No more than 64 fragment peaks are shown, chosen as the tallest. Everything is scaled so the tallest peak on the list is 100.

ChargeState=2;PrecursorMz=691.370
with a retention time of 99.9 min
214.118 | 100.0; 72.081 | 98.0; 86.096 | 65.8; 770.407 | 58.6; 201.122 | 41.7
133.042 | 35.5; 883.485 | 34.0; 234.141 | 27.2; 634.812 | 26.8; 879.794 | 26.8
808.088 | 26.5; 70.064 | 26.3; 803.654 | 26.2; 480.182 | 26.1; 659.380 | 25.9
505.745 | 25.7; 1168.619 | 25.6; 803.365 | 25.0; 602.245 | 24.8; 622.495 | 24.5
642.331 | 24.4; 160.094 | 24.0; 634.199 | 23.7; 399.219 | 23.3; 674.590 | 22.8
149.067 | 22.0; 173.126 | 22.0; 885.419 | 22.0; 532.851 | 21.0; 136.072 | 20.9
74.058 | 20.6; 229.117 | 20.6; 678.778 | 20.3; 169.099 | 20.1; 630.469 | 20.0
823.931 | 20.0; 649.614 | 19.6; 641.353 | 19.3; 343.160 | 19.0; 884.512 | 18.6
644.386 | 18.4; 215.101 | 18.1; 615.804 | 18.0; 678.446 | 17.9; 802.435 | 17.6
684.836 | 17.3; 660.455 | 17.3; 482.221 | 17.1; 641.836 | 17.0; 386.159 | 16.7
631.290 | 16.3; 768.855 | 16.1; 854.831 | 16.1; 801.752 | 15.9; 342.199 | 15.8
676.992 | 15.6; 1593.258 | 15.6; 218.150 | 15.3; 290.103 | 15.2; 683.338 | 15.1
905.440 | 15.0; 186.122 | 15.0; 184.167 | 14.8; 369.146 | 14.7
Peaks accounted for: [(218.150, "y2+"), (770.407, "y6+"), (883.485, "y7+"), (1168.619, "y10+"), (641.836, "y11++"), (214.118, "b2+"), (201.122, "y2-NH3+"), (482.221, "b5-NH3+"), (186.122, "a2+"), (72.081, "imm(V)"), (86.096, "imm(L/I)")]
Leading candidate: VNN(deam)GILEYIFAK [toss-up]
Precursor neutral mass: 1380.725 Da

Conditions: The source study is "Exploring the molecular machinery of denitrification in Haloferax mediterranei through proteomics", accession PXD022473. Source organism: Haloferax mediterranei ATCC 33500. Recorded for this sample: strain: R-4 (ATCC 33500); material: membrane fraction (detergent micelles); genotype: wild type; treatment: anaerobic with 50 mM nitrate (denitrifying); time: 6 days anaerobic incubation; medium: 20% salt water with 0.5% yeast extract; extract: Triton X-100 solubilised membrane proteins; method: reversed-phase peptide LC, positive ESI QTOF, Auto MS/MS. Proteolytic enzyme: trypsin. Fragmentation was carried out by CID.